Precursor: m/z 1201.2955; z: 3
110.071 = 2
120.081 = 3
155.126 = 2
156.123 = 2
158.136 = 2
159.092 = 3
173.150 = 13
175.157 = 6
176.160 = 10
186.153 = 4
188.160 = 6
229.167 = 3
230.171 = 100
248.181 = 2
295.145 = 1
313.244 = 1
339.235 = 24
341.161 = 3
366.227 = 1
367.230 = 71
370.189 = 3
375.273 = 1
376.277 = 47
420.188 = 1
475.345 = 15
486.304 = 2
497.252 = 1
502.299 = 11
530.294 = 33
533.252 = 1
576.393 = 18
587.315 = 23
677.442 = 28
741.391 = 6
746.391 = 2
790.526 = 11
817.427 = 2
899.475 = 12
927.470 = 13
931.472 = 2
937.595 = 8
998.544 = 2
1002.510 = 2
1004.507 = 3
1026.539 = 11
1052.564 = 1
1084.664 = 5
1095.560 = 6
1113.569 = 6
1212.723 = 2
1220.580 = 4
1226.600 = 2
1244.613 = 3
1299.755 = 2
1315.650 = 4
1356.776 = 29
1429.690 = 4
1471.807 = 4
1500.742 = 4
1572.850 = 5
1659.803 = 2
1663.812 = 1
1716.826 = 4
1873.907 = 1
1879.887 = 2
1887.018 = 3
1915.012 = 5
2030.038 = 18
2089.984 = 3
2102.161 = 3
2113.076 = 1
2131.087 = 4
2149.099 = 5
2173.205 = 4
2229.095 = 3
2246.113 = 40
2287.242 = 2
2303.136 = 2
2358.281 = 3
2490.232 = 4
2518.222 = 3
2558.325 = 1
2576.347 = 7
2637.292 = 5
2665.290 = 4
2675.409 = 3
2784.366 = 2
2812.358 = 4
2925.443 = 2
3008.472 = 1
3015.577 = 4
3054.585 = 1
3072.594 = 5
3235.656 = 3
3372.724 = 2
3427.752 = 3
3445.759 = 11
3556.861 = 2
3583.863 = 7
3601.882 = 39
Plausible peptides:
* [+229.1629]-HYGPGWVSMANAGK[+229.1629]DTN[+0.9840]GSQFFITTVK[+229.1629] 99%
PTMs: a TMT 6/10/11-plex tag on the N-terminus, a TMT 6/10/11-plex tag on K14, deamidation on N17 and a TMT 6/10/11-plex tag on K27
Calculated monoisotopic mass: 3600.8644 Da
Error: +0.1 ppm
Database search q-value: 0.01
Taxon: Homo sapiens
Observed mass: 3600.865 Da
Annotated peaks:
imm H 110.07
imm F 120.08
imm W 159.09
tag ion 230.17
internal FF 295.15
internal PGW 341.16
b1 367.23
y1 376.28
internal GSQF 420.19
y2 475.35
a2 502.30
b2 530.29
y3 576.39
b3 587.32
y4 677.44
b5 741.39
y5 790.53
a6 899.48
b6 927.47
y6 937.60
a7 998.54
b7 1026.54
y7 1084.66
b8-H2O 1095.56
b8 1113.57
y8 1212.72
b9-H2O 1226.60
b9 1244.61
y9 1299.76
b10 1315.65
y10 1356.78
b11 1429.69
y11 1471.81
b12 1500.74
y12 1572.85
a14 1887.02
b14 1915.01
b15 2030.04
y15 2102.16
b16-H2O 2113.08
b16 2131.09
y16 2173.21
b17-NH3 2229.10
b17 2246.11
y17 2287.24
b18 2303.14
y18 2358.28
a20 2490.23
b20 2518.22
y20-H2O 2558.33
y20 2576.35
a21 2637.29
b21 2665.29
y21 2675.41
a22 2784.37
b22 2812.36
b23 2925.44
b24-H2O 3008.47
y24 3015.58
y25-H2O 3054.59
y25 3072.59
y26 3235.66
parent 3601.88

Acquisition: The sample was sourced from Homo sapiens. Sample details: strain: iPSC line with NKX2-1 GFP and SFTPC tdTomato reporters; material: iPSC-derived alveolar epithelial type 2 cells; genotype: doxycycline-inducible KRAS G12D in AAVS1; extract: whole proteome; tmt mix: doxycycline vs vehicle. Digestion enzyme: trypsin. Mass spectrometer: Q Exactive HF-X. Note that fragments of known charge are reported as if singly charged.